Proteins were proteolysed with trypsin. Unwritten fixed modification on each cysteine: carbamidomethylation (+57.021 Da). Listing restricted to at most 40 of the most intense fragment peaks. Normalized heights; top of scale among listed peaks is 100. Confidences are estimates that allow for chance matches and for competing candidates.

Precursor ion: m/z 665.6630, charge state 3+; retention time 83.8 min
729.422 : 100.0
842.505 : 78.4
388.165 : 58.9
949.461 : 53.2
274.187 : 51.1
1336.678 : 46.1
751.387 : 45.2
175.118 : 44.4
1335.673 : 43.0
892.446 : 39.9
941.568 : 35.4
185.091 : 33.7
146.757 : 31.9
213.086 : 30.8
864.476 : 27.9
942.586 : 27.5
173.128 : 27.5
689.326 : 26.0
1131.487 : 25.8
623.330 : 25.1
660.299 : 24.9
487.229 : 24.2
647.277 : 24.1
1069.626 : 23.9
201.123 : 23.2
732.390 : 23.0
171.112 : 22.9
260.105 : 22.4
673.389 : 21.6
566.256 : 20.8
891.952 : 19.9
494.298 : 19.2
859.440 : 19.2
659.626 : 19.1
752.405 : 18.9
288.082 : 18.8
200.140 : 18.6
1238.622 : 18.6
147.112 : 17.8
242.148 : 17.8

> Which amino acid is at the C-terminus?
K, that is, lysine.

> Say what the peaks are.
- 147.112: y1
- 494.298: y4
- 623.330: y5
- 751.387: y6
- 864.476: y7
- 1238.622: y11
- 1335.673: y12
- 732.390: y13++
- 891.952: y16++
- 949.461: y17++
- 213.086: b2
- 660.299: b6
- 1131.487: b11
- 566.256: b11++
- 185.091: a2
- 288.082: int(DDG)
- 892.446: y16++ isotope
- 1336.678: y12 isotope

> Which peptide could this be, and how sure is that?
  PDDGFKPTSGEIQELSFK (confident, 99%)